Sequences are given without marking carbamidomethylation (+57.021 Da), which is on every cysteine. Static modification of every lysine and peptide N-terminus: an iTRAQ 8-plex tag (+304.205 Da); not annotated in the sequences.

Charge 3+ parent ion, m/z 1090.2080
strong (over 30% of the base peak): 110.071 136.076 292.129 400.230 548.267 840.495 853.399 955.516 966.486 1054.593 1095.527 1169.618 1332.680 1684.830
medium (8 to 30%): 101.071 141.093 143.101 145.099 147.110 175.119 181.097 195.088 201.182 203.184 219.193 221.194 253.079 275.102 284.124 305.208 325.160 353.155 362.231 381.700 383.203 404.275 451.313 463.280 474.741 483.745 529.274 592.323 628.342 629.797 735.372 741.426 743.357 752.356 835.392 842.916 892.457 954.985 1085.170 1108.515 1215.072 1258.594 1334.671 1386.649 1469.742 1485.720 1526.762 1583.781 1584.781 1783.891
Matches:
1) GTECTLEYQVVTGGHYDVDVLVEGPAR: 99%
Calculated mass: 3267.6025 Da | Intensity explained: 74% | Cleavages seen: 24 of 26 | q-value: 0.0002 | Species: Penaeus vannamei | Precursor neutral mass: 3267.602 Da | Residues the ladder does not order: G24-A26
Fragment annotation: y_1 (175.119), y_4 (400.230), y_5 (529.274), y_6 (628.342), y_7 (741.426), y_8 (840.495), y_9 (955.516), y_10 (1054.593), y_11 (1169.618), y_12 (1332.680), y_13 (1469.742), y_13(2+) (735.372), y_14 (1526.762), y_15 (1583.781), y_16 (1684.830), y_16(2+) (842.916), y_17 (1783.891), y_17(2+) (892.457), b_1 (362.231), b_2 (463.280), b_3 (592.323), b_4 (752.356), b_5 (853.399), b_6 (966.486), b_7 (1095.527), b_8 (1258.594), b_9 (1386.649), b_10 (1485.720), b_11 (1584.781), b_19(2+) (1215.072), y_4-17 (383.203), b_5-18 (835.392), internal-GH (195.088), internal-EGP (284.124), internal-YQ (292.129), internal-TGGH (353.155), imm(Q) (101.071), imm(H) (110.071), imm(Y) (136.076)

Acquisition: The specimen is from Penaeus vannamei. Recorded for this sample: material: hepatopancreas; treatment: white spot syndrome virus infection; time: 12 h post infection. Proteins were cut into peptides with trypsin. MS instrument: Q Exactive HF.